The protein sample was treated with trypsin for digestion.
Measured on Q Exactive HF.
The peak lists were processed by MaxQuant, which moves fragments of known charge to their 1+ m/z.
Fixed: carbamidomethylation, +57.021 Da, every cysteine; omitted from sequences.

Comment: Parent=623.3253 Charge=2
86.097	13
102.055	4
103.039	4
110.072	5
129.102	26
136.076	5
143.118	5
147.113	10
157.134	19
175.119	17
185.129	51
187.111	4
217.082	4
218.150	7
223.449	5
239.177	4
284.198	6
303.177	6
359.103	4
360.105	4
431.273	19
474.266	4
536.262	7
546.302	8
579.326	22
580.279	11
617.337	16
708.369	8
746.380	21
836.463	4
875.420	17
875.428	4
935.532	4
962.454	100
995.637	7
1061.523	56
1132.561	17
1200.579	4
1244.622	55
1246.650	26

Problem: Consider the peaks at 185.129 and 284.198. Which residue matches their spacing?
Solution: A gap of 99.069 fits valine (V), residue mass 99.068.

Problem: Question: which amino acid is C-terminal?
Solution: The residue is arginine (R).

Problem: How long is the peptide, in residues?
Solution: 11 residues in total.

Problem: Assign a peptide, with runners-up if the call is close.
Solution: LAVSEEADKQR
Confidence: confident, 99%

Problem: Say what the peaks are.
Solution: [(962.454, "y_8"), (1061.523, "y_9"), (185.129, "b_2"), (746.380, "y_6"), (431.273, "y_3"), (157.134, "a_2"), (175.119, "y_1"), (875.420, "y_7"), (1132.561, "y_10"), (617.337, "y_5"), (86.097, "immonium L/I"), (546.302, "y_4"), (303.177, "y_2"), (284.198, "b_3"), (102.055, "immonium E"), (217.082, "int SE")]

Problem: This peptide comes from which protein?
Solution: T-complex protein 1 subunit epsilon (CCT5, P40413, Saccharomyces cerevisiae), residues 452 to 462.

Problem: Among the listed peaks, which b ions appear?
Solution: b2 and b3.